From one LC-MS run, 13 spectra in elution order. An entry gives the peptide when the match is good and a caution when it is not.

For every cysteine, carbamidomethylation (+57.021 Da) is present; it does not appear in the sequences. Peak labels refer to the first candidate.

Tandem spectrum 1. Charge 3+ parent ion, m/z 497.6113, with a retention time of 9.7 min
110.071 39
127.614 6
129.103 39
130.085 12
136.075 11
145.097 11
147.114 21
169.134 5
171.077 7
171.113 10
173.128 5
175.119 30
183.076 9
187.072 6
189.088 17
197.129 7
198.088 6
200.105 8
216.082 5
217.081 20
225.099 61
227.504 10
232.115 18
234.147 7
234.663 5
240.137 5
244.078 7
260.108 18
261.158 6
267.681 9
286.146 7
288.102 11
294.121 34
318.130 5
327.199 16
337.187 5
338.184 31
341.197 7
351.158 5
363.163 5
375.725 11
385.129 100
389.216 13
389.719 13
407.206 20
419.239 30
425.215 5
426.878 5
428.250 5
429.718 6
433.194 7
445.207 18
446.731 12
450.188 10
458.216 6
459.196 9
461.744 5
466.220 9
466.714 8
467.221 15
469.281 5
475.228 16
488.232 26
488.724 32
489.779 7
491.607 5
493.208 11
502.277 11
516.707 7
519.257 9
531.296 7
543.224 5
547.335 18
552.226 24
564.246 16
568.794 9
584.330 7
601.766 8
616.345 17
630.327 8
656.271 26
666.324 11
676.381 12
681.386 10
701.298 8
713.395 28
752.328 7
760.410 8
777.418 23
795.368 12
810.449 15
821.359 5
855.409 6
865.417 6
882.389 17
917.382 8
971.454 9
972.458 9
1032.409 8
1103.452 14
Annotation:
- 175.119: y1 +R
- 616.345: y6
- 713.395: y7 +P
- 810.449: y8 +P
- 584.330: b5
- 681.386: b6 +P
- 341.197: b6 2+
- 389.719: b7 2+ +P
- 491.607: precursor-H2O 3+
Top hit: RKPMAPPPPTTAAR
How sure: 0.75
Observed mass: 1489.812 Da
Likely interfering peptide: TDTEKPFR/2 at m/z 497.26, with b2 217.081, b3 318.130, y3 419.239, y4 547.335, y5 676.381

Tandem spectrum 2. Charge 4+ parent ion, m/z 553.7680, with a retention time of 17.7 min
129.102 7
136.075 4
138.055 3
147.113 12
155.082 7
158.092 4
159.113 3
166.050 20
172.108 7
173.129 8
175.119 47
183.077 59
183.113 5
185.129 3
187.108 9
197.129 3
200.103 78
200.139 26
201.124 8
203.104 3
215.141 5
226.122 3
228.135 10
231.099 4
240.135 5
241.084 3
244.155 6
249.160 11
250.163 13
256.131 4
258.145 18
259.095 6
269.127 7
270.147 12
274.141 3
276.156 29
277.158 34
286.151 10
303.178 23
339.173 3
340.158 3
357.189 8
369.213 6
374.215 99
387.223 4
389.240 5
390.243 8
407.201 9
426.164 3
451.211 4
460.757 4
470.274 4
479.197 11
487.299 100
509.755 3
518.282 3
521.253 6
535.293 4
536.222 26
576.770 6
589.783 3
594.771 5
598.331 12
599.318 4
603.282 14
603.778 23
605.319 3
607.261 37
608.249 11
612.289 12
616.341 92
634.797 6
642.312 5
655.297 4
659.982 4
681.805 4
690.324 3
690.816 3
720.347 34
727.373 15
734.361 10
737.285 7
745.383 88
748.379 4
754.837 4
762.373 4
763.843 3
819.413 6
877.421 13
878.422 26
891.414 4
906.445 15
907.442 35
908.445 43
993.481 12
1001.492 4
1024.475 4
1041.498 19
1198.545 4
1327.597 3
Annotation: none
Top hit: unknown
Observed mass: 2211.043 Da
Part of the spectrum fits: ISSVLAGGSCR/2 at m/z 553.78, with y1 175.119, b2 201.124, b4 387.223, y5 536.222, y6 607.261, y7 720.347, y8 819.413, y9 906.445, y10 993.481

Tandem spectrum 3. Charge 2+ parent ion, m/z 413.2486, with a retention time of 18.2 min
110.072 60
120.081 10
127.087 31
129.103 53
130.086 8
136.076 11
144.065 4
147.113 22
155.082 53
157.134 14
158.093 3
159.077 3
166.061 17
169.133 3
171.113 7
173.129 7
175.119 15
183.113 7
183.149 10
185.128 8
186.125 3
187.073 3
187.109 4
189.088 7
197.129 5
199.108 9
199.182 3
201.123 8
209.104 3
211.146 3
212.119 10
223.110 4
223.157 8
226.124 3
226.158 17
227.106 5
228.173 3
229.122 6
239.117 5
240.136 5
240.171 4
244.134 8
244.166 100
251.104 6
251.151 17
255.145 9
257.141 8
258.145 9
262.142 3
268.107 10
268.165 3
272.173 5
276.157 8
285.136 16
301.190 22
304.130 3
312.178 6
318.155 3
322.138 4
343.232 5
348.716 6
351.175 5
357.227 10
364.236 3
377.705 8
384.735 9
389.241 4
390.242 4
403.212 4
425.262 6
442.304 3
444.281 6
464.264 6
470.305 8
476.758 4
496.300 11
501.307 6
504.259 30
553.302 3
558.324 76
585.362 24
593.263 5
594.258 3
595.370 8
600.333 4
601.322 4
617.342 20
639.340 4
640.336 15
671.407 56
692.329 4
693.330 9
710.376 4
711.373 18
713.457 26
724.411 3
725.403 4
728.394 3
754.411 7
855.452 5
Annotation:
- 147.113: y1 +K
- 244.166: y2 +P
- 301.190: y3 +G
- 501.307: y5 +SI
- 251.151: y5 2+
- 558.324: y6 +G
- 671.407: y7 +I
- 384.735: y8 2+ +P
- 155.082: b2 +GP
- 268.165: b3 +I
- 129.103: y1-H2O
- 130.086: y1-NH3
- 226.158: y2-H2O
- 127.087: a2
- 240.171: a3
- 240.136: internal-IGS-H2O
- 258.145: internal-IGS
Top hit: GPIGSIGPK
How sure: 0.90
Modifications: none
Organism: Bos taurus
Observed mass: 824.483 Da
Likely interfering peptide: DTGKTPVEPEVAIHR/4 at m/z 412.97, with y1 175.119, y2 312.178, y3 425.262, y4 496.300, y5 595.370, y6 724.411

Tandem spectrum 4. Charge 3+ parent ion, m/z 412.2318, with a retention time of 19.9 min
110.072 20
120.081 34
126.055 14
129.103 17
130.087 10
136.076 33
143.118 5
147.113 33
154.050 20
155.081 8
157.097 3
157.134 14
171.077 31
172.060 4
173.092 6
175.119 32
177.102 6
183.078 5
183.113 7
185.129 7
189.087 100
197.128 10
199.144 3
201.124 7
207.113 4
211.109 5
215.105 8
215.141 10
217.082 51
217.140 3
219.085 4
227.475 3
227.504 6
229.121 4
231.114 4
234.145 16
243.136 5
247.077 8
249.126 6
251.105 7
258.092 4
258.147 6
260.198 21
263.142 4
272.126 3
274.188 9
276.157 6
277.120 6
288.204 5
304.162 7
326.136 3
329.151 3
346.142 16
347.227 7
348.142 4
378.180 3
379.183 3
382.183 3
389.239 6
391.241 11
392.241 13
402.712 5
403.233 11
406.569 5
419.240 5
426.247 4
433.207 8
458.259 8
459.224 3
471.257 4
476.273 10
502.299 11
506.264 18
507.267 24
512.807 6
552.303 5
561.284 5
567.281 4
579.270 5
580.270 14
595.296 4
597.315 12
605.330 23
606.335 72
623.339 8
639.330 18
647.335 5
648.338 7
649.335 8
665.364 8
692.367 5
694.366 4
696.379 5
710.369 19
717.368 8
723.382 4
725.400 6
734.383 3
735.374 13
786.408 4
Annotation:
- 175.119: y1 +R
- 274.188: y2 +V
- 403.233: y3 +E
- 502.299: y4 +V
- 665.364: y5 +Y
- 471.257: b5
- 648.338: y5-NH3
- 183.113: b2-NH3
- 136.076: Y immonium
Top hit: AKDGVVYVEVR
How sure: 0.85
Modifications: none
Organism: Bos taurus
Observed mass: 1233.674 Da

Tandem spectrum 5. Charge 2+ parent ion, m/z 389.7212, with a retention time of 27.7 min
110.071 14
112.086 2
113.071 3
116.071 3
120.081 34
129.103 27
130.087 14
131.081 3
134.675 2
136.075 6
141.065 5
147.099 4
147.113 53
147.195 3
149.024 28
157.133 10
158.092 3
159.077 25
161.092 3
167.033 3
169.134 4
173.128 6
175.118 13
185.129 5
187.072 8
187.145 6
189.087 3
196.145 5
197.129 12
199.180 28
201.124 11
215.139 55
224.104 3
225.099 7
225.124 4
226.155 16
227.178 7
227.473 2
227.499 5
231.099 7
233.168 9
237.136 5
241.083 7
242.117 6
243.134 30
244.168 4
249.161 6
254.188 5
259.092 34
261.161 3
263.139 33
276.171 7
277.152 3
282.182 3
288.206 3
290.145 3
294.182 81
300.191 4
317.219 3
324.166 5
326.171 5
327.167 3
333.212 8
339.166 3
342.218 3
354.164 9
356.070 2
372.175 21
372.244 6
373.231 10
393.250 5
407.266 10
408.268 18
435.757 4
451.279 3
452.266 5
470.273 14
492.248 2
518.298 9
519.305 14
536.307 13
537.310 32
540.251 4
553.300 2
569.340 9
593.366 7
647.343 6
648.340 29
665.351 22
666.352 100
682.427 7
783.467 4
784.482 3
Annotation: none
Top hit: unassigned
Observed mass: 777.428 Da

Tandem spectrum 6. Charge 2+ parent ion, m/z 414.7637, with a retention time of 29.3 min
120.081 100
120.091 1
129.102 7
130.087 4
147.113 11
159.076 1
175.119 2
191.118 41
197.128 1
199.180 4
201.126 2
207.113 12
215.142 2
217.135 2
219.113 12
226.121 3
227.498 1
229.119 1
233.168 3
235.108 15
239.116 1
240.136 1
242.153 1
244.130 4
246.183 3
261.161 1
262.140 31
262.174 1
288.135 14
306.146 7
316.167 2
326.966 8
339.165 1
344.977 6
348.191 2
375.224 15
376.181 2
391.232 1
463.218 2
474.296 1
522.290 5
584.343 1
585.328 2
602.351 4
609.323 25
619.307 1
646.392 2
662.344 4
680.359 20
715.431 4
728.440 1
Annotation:
- 147.113: y1 +K
- 262.140: y2 +D
- 376.181: y3 +N
- 602.351: y5 +LL
- 715.431: y6 +L
- 129.102: y1-H2O
- 130.087: y1-NH3
- 244.130: y2-H2O
- 584.343: y5-H2O
- 585.328: y5-NH3
- 199.180: a2
Top hit: LLLLNDK
How sure: 0.80
Observed mass: 827.513 Da

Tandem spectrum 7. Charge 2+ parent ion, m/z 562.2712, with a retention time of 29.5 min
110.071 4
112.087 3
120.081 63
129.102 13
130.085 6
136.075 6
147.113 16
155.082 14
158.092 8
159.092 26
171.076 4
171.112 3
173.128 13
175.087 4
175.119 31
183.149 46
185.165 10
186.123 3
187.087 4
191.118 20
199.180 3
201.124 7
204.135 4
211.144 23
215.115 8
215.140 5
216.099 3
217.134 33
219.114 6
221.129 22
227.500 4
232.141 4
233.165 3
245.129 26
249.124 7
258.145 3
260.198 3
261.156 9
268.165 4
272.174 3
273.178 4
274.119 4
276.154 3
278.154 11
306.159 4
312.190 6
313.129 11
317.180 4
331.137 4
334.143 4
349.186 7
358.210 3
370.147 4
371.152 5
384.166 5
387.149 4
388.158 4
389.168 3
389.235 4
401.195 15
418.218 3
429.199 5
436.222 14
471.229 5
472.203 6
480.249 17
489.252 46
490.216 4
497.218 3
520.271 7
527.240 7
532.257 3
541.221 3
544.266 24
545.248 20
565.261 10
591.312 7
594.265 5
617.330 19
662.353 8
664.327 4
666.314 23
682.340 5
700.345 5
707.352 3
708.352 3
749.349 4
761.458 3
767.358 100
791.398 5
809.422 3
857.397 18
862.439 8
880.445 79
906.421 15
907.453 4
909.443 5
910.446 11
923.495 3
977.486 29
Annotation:
- 147.113: y1 +K
- 276.154: y2 +E
- 520.271: y4 +PF
- 617.330: y5 +P
- 249.124: b2 +TF
- 129.102: y1-H2O
- 130.085: y1-NH3
- 258.145: y2-H2O
- 857.397: y7-H2O
- 221.129: a2
- 120.081: F immonium
Top hit: TFEEPPFEK
How sure: 0.65
Observed mass: 1122.528 Da

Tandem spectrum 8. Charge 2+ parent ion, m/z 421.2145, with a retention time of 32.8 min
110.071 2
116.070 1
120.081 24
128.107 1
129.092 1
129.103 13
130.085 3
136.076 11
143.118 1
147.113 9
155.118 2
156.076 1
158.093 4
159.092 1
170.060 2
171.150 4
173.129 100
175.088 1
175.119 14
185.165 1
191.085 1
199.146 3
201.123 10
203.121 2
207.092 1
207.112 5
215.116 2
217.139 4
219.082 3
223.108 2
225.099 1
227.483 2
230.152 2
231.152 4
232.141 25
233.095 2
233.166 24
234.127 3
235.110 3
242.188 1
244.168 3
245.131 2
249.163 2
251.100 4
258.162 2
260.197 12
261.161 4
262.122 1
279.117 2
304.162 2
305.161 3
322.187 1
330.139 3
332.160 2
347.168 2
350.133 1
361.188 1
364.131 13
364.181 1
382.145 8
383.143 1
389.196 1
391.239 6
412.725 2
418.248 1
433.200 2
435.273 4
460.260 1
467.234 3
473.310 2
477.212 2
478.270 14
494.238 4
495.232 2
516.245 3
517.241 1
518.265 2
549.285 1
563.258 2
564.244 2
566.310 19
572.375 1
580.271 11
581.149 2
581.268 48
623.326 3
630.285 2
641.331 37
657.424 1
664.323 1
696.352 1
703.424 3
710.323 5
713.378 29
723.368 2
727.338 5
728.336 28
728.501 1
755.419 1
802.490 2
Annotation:
- 175.119: y1 +R
- 232.141: y2 +G
- 347.168: y3 +D
- 494.238: y4 +F
- 581.268: y5 +S
- 728.336: y6 +F
- 261.161: b2 +IF
- 158.093: y1-NH3
- 215.116: y2-NH3
- 330.139: y3-NH3
- 477.212: y4-NH3
- 563.258: y5-H2O
- 564.244: y5-NH3
- 710.323: y6-H2O
- 233.166: a2
- 350.133: internal-SFD
- 120.081: F immonium
Top hit: IFSFDGR
How sure: 0.95
Modifications: none
Organism: Bos taurus
Observed mass: 840.414 Da

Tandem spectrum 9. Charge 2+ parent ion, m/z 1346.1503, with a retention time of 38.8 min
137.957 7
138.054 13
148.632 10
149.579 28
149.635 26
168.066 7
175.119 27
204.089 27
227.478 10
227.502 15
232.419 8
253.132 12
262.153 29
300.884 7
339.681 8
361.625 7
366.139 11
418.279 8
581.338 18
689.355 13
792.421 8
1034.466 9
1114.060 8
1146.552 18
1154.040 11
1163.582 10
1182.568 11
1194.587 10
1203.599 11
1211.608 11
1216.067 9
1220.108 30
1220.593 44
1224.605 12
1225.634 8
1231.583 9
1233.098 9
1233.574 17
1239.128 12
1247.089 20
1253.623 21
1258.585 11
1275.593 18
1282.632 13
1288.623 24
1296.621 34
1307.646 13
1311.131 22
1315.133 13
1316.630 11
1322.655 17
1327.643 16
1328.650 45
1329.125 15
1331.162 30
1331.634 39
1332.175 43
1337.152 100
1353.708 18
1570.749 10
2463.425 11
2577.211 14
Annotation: none
Top hit: unassigned
Observed mass: 2690.286 Da

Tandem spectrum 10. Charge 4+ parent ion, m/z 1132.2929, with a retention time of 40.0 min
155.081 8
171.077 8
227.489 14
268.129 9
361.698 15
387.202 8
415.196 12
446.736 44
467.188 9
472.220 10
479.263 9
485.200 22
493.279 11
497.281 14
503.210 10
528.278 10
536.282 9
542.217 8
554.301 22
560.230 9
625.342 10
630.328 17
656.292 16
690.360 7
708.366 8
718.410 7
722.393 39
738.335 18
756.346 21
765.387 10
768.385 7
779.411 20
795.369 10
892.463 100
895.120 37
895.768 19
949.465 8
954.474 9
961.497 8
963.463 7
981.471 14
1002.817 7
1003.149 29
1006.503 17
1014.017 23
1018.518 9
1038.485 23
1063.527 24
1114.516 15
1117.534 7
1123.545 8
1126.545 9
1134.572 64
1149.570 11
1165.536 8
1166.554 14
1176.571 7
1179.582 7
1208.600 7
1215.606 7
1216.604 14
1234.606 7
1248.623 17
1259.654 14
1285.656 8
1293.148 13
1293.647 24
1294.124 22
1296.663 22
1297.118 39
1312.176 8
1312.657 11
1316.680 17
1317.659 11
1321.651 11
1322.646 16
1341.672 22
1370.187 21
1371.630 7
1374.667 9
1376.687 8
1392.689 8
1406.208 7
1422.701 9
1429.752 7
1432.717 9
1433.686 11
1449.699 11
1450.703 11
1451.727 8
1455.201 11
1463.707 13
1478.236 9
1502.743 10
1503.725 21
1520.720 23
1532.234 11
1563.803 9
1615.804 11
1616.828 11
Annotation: none
Top hit: no reliable match
Observed mass: 4525.142 Da

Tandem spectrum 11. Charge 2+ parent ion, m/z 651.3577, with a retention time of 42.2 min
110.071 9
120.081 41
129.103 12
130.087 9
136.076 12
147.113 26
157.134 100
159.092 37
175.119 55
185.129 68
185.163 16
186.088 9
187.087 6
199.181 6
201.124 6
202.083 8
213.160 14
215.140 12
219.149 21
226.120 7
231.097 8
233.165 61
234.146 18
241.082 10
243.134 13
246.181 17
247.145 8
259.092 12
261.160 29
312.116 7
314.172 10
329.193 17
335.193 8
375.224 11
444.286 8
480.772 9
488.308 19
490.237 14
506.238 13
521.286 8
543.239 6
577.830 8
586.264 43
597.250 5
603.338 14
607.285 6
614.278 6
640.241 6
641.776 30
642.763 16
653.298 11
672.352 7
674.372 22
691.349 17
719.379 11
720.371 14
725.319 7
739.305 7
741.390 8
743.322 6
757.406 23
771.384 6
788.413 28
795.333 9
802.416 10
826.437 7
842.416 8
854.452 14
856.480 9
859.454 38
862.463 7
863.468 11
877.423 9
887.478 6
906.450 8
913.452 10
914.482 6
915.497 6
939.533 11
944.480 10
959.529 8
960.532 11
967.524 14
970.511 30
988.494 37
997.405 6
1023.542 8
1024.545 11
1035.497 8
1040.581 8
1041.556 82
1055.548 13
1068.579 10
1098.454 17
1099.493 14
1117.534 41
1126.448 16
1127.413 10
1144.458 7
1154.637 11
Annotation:
- 147.113: y1 +K
- 261.160: y2 +N
- 960.532: y9
- 480.772: y9 2+
- 1154.637: y11 +PP
- 577.830: y11 2+
- 970.511: b9
- 1041.556: b10 +A
- 521.286: b10 2+
- 129.103: y1-H2O
- 130.087: y1-NH3
- 1023.542: b10-H2O
- 1024.545: b10-NH3
- 120.081: F immonium
Top hit: FPPRSTRGAANK
How sure: 0.30
Observed mass: 1300.701 Da

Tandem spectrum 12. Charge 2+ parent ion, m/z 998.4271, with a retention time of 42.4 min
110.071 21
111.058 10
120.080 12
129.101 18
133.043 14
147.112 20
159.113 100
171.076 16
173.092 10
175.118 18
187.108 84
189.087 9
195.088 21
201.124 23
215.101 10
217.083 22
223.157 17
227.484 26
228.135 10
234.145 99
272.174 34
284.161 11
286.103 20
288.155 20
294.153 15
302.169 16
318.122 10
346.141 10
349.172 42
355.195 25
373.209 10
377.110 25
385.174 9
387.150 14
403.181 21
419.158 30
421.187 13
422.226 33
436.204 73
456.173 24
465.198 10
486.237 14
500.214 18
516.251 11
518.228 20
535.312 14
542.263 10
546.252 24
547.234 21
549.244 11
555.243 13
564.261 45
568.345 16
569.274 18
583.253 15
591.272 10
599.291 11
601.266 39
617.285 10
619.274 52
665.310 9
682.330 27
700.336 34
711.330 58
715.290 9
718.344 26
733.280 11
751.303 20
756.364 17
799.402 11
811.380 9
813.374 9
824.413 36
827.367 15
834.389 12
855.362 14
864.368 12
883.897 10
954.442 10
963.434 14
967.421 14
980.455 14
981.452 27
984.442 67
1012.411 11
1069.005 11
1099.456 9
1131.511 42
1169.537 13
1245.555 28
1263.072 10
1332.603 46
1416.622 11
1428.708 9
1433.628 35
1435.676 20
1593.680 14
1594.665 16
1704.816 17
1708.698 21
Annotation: none
Top hit: no reliable match
Observed mass: 1994.840 Da

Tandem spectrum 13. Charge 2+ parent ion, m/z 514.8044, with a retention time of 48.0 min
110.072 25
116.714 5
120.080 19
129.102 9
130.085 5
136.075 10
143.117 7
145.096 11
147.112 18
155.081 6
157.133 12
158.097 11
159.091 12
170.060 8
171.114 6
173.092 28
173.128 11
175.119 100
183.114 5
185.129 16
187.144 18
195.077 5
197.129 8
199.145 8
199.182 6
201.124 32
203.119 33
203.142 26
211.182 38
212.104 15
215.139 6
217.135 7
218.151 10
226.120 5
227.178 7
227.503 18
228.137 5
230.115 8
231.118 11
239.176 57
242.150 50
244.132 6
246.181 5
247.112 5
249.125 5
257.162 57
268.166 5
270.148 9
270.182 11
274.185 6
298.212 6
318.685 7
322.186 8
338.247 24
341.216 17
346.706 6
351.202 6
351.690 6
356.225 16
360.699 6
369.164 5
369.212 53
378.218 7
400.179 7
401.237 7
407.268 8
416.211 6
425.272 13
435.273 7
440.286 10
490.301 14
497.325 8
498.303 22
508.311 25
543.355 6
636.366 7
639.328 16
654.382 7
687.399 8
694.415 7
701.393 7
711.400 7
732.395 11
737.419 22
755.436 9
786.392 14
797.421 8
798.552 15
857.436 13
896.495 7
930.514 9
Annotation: none
Top hit: unknown
Observed mass: 1027.594 Da

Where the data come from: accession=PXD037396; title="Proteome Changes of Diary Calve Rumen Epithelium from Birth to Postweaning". Organism of origin: Bos taurus. Sample conditions: strain: Holstein; material: rumen epithelium. Enzyme used for proteolysis: trypsin. Instrument: Q Exactive HF; fragmentation: HCD.